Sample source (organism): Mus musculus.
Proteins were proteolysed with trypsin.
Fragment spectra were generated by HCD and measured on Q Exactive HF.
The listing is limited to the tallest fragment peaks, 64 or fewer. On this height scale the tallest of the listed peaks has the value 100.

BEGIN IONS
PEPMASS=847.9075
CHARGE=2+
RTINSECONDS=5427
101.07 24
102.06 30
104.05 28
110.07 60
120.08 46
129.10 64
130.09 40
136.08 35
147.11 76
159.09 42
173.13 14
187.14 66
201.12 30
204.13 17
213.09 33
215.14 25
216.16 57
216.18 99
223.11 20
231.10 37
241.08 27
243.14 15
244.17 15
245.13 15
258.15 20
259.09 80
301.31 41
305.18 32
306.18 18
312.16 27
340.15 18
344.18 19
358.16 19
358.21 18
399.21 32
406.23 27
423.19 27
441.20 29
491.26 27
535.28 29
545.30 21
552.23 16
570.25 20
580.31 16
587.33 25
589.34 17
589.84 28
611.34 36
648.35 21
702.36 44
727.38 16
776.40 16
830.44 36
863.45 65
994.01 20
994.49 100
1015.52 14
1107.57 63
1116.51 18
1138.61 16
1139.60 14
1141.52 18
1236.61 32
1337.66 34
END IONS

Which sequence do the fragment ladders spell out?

Precursor m/z 847.9075 at 2+ works out to 1693.800 Da neutral mass.

y ladder, starting at 19.018 for water plus a proton, read from the C-terminus:
y1 147.11: +128.09 = K
y3 305.18: +158.07 = perhaps A + S, or G + T (order unknown)
y4 406.23: +101.05 = T
y5 535.28: +129.05 = E
y6 648.35: +113.07 = L/I
y8 863.45: +215.10 = perhaps N + T, or Q + S (order unknown)
y9 994.49: +131.04 = M
y10 1107.57: +113.08 = L/I
y11 1236.61: +129.04 = E
y12 1337.66: +101.05 = T
Remaining mass between the last y ion and MH+: 357.15 = a stretch that the mass alone does not identify

The b ladder begins at 1.007 (a proton) and is read from the N-terminus:
b2 259.09: +258.08 = tentatively E + E
b3 358.16: +99.07 = V

So far the sequence reads <258.08>VTELM<215.10>LET<158.07>K, with masses in place of the unread parts. L is written for L/I.

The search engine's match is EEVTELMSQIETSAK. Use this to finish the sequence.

258.08 Da is EE, whose residues add up to 258.085.
215.10 Da is SQ, whose residues add up to 215.091.
158.07 Da is SA, whose residues add up to 158.069.
Calculated mass 1693.808 Da; observed 1693.800 Da.

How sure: 99%
Matched peaks:
147.11	y1
305.18	y3
406.23	y4
535.28	y5
648.35	y6
863.45	y8
994.49	y9
1107.57	y10
1236.61	y11
1337.66	y12
259.09	b2
358.16	b3
129.10	y1-H2O
130.09	y1-NH3
201.12	y2-NH3
241.08	b2-H2O
340.15	b3-H2O
441.20	b4-H2O
570.25	b5-H2O
102.06	a1
231.10	a2
215.14	internal EL-CO
243.14	internal EL
245.13	internal LM
344.18	internal TEL
101.07	immonium Q
104.05	immonium M